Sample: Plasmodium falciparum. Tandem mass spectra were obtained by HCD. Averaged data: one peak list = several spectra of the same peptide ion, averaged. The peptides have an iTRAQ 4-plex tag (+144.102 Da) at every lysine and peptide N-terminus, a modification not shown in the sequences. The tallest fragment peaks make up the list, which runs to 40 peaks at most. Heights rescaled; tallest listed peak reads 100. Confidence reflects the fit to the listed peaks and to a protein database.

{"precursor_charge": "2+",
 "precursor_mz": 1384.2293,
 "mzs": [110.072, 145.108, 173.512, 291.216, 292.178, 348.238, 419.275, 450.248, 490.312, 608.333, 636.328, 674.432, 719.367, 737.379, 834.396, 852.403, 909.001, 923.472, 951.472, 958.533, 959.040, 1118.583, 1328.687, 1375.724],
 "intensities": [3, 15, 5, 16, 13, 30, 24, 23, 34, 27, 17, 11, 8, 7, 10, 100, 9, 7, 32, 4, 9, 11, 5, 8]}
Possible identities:
1) FTGWTDVPLSEKGEEEAIAAGK | 99%
Modifications: only the fixed ones | Formula: C116[13C]9H195N28[15N]3O39 | Calculated mass: 2766.4441 Da | Order not fixed by the main ion series: T2-G3, P8-K12, G13-E16, A17-I18
Peaks accounted for: 291.216 = y1, 348.238 = y2, 419.275 = y3, 490.312 = y4, 674.432 = y6, 1118.583 = y10, 909.001 = y15++, 958.533 = y16++, 292.178 = b1, 450.248 = b3, 636.328 = b4, 737.379 = b5, 852.403 = b6, 951.472 = b7, 719.367 = b5-H2O, 834.396 = b6-H2O, 608.333 = a4, 923.472 = a7, 1375.724 = parent-NH3++, 145.108 = intact tag, 959.040 = y16++ isotope